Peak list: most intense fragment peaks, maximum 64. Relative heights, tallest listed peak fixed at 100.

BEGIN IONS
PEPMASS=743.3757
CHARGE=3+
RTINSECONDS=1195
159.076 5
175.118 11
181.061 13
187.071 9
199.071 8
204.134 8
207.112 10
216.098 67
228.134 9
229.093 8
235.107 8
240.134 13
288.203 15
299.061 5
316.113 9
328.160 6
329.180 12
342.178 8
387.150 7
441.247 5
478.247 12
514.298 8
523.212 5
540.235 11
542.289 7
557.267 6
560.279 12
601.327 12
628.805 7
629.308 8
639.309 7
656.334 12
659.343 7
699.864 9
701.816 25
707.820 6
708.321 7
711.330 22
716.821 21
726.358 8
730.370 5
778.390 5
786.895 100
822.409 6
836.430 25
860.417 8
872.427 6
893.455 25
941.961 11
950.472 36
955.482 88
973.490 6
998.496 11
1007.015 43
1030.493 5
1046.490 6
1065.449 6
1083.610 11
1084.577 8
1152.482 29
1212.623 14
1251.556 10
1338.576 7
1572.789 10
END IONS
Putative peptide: SQLNNVSSSVEKPQESPELR
Est. probability: 99%
Molecular formula: C92H154N28O36; Error: -1.2 ppm; Explained intensity: 67%; Observed mass: 2227.105 Da; Stretches of unproven order: S1-Q2, S9-V10, P13-Q14, P17-E18
Peak annotations:
y1 175.118
b2-NH3 199.071
b2 216.098
LN internal 228.134
NN internal 229.093
y2 288.203
NNV internal 328.160
b3 329.180
LNN internal 342.178
LNNV internal 441.247
y8++ 478.247
y4 514.298
b5-NH3 540.235
y9++ 542.289
b5 557.267
y5 601.327
b12-NH3++ 628.805
b12-NH3++ iso1 629.308
b6-NH3 639.309
b6 656.334
y12++ 699.864
y6 730.370
y14-NH3++ 778.390
y14++ 786.895
y15++ 836.430
y16++ 893.455
y17-NH3++ 941.961
y17++ 950.472
y8 955.482
b10-H2O 998.496
y18++ 1007.015
y10 1212.623
y14 1572.789

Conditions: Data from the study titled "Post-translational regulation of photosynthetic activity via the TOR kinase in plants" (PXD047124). In terms of species, the sample is from Nicotiana benthamiana. Sample conditions: material: leaf; treatment: biotin labelling; extract: streptavidin enrichment of biotinylated proteins. Proteolysis: trypsin. Recorded with HCD fragmentation (instrument: Q Exactive).